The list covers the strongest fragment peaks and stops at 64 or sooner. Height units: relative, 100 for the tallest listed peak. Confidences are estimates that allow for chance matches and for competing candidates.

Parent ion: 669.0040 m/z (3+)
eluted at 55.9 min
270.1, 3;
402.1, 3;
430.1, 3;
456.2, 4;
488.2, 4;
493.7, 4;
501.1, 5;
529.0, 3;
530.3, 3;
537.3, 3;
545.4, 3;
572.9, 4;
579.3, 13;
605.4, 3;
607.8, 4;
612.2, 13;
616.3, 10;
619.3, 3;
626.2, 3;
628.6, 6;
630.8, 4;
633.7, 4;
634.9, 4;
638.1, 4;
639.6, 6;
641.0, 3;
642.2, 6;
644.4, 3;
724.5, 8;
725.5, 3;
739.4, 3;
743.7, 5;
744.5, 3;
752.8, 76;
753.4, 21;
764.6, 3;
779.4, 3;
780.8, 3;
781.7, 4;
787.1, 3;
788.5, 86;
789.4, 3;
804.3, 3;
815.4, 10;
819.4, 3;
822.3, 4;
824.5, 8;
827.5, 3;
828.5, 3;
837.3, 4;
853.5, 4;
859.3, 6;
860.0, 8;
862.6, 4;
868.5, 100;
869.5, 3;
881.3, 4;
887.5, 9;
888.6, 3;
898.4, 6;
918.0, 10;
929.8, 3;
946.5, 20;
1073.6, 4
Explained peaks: 270.1 = b_3; 430.1 = b_4; 488.2 = y_4; 501.1 = b_5; 537.3 = y_9²⁺; 572.9 = y_10²⁺; 579.3 = b_12-H2O²⁺ or y_16³⁺; 616.3 = y_11²⁺; 644.4 = y_5; 724.5 = y_13²⁺; 752.8 = y_14²⁺; 788.5 = y_15²⁺; 868.5 = y_16²⁺; 887.5 = y_8; 888.6 = y_8+i; 918.0 = y_17²⁺; 946.5 = y_18²⁺; 1073.6 = y_9
Call: LGVC(+57.02)AGESSAWGSVRPLMK, very high, 99%
Matched intensity: 64%; Cleavages seen: 12 of 18; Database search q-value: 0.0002

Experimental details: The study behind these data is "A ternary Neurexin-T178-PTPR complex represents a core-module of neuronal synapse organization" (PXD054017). Species in the dataset: Mus musculus and Rattus norvegicus. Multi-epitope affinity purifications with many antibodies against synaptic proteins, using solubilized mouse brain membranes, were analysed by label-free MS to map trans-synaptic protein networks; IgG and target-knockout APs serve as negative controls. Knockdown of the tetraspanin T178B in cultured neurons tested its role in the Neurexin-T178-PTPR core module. Conditions of this sample: material: brain membrane fraction; treatment: affinity purification with anti-GBRG2; method: Orbitrap Elite, CID top10. Digestion was done with trypsin. The spectra were recorded with CID fragmentation. Fragments were measured at unit resolution, so match them within 0.5 m/z.